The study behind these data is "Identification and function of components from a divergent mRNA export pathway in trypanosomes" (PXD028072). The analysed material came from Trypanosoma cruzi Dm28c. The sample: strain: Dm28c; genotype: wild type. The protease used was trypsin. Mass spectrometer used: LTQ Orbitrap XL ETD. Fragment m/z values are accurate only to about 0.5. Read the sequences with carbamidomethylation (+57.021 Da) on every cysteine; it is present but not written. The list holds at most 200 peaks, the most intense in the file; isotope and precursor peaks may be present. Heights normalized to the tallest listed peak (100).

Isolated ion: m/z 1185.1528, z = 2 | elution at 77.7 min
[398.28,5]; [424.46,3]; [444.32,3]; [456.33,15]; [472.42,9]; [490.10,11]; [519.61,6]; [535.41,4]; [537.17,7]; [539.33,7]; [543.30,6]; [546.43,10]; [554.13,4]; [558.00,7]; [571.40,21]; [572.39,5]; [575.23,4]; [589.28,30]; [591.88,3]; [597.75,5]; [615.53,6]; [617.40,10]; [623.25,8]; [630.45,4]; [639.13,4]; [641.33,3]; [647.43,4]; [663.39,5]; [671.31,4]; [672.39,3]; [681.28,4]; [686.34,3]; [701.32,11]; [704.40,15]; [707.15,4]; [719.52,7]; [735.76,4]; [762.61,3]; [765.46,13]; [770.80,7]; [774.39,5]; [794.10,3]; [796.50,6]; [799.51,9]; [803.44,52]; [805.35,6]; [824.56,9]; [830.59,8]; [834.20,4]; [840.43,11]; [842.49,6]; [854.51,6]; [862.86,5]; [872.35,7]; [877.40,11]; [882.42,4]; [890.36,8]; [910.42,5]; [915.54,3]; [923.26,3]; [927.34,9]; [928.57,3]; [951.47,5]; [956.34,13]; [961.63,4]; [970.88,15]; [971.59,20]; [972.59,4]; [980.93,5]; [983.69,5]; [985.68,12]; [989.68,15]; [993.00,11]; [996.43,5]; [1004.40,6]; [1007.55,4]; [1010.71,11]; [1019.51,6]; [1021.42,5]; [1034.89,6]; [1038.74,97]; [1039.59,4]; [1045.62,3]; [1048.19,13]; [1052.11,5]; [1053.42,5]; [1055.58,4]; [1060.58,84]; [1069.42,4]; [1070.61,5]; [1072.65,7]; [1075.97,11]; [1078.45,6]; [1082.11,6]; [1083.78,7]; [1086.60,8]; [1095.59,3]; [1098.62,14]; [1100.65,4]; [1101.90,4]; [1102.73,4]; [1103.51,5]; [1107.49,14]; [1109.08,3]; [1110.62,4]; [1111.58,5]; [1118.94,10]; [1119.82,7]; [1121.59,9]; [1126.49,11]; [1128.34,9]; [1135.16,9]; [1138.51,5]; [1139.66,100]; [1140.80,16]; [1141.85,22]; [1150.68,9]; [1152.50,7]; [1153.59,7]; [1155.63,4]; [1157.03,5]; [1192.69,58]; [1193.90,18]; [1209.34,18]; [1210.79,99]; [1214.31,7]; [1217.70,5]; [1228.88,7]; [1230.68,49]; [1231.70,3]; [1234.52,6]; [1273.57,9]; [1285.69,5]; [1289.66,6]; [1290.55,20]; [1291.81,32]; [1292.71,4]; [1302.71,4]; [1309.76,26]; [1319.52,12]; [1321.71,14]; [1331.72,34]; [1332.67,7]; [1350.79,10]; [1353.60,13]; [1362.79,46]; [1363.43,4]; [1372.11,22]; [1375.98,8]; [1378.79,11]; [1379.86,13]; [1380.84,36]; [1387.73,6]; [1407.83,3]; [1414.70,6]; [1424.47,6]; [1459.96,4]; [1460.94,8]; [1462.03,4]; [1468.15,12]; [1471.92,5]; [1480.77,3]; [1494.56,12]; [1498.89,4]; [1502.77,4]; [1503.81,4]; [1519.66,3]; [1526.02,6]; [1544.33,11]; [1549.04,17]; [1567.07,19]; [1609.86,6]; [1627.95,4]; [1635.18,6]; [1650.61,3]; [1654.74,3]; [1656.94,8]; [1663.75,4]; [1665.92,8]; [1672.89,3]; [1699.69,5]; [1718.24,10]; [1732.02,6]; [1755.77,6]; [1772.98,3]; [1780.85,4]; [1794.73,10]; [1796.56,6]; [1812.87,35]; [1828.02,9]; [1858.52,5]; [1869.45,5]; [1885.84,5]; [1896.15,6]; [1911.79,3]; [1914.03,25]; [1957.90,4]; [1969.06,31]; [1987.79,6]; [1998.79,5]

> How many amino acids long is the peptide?
Residue count: 23.

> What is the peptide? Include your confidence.
#1 [Gln->pyro-Glu]-QYNTVDVSVAVATPTGLITPIVK: 99%

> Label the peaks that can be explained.
y4 (456.33), b4 (490.10), b5 (589.28), b6-H2O (686.34), b6 (704.40), b7 (803.44), b8-H2O (872.35), b8 (890.36), b9-H2O (971.59), y10 (1038.74), y10 13C (1039.59), y21^2 (1048.19), b10 (1060.58), y11 (1139.66), y11 13C (1140.80), y12 (1210.79), b12 (1230.68), b12 13C (1231.70), y13 (1309.76), b13 (1331.72), b13 13C (1332.67), y14 (1380.84), y16 (1567.07), b18 (1812.87), b19 (1914.03)

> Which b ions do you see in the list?
b4, b5, b6, b7, b8, b10, b12, b13, b18 and b19.